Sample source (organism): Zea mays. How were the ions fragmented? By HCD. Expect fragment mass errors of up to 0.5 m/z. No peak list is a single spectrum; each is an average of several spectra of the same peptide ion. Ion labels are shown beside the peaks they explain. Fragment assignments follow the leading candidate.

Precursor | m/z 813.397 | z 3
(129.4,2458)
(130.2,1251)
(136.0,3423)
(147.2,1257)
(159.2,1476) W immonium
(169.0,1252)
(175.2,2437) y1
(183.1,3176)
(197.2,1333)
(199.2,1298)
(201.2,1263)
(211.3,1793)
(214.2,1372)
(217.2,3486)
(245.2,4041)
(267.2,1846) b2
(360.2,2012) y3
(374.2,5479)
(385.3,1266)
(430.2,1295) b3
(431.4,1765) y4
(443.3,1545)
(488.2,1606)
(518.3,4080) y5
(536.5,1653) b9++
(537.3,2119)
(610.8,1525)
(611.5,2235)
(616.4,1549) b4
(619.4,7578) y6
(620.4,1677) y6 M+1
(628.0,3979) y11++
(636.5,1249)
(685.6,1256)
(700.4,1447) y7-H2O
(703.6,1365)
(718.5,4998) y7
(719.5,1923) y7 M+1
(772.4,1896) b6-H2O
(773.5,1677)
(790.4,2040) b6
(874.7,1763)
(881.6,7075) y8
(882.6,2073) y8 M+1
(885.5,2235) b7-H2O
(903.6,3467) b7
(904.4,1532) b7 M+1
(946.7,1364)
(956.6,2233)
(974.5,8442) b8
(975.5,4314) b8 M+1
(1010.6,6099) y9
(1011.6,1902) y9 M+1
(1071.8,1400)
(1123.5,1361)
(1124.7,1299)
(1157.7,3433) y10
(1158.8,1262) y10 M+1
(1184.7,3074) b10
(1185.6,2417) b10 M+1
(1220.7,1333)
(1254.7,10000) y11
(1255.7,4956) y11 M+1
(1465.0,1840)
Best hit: HEYWSSLAPLPFEYVTSAGQR
ID confidence: 99%
PTMs: none
Elemental formula: C113H160N28O33
Calculated monoisotopic mass: 2437.1703 Da
Intensity explained: 63%
Bond coverage: 17 of 20